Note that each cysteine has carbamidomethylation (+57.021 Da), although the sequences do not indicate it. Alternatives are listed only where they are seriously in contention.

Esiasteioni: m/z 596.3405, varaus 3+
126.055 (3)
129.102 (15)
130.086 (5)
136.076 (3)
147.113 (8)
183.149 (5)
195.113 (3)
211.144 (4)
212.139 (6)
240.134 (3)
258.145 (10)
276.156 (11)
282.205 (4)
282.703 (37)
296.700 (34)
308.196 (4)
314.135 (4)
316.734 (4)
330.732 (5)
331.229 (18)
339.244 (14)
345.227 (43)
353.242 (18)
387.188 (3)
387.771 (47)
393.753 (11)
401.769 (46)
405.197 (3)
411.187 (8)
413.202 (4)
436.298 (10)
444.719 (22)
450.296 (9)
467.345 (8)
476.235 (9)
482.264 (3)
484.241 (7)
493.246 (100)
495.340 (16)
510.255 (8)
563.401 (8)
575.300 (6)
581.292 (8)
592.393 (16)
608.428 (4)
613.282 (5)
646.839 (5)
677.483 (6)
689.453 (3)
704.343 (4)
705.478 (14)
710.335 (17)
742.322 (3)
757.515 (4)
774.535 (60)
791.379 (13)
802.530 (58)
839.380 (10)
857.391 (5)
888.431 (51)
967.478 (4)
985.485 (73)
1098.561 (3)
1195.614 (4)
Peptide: RKPLPPLPPSEVAEEK
Probability: 99%
Alternative assignments: none
Formula: C81H135N21O24 | Matched intensity: 73% | Bonds covered: 12 of 15 | Order not fixed by the main ion series: R1-L4
Assignments: {"y(1)-18": 129.102, "y(1)-17": 130.086, "y(1)": 147.113, "PL-28 internal": 183.149, "PP internal": 195.113, "PL internal": 211.144, "y(2)-18": 258.145, "y(2)": 276.156, "b(5)(2+)": 296.700, "PLP internal": 308.196, "PSE internal": 314.135, "b(6)(2+)": 345.227, "y(3)-18": 387.188, "b(7)(2+)": 401.769, "y(3)": 405.197, "PPSE internal": 411.187, "PSEV internal": 413.202, "y(8)(2+)": 444.719, "b(8)(2+)": 450.296, "a(4)": 467.345, "y(4)": 476.235, "y(9)-18(2+)": 484.241, "y(9)(2+)": 493.246, "b(4)": 495.340, "PPSEV internal": 510.255, "y(5)": 575.300, "PPSEVA internal": 581.292, "b(5)": 592.393, "PSEVAE internal": 613.282, "y(12)(2+)": 646.839, "b(6)": 689.453, "y(6)": 704.343, "a(7)": 774.535, "y(7)": 791.379, "b(7)": 802.530, "y(8)": 888.431, "y(9)-18": 967.478, "y(9)": 985.485, "y(10)": 1098.561, "y(11)": 1195.614}

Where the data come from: Sample conditions: run type: standard. Fragmentation | HCD. The sample consists of synthetic peptides.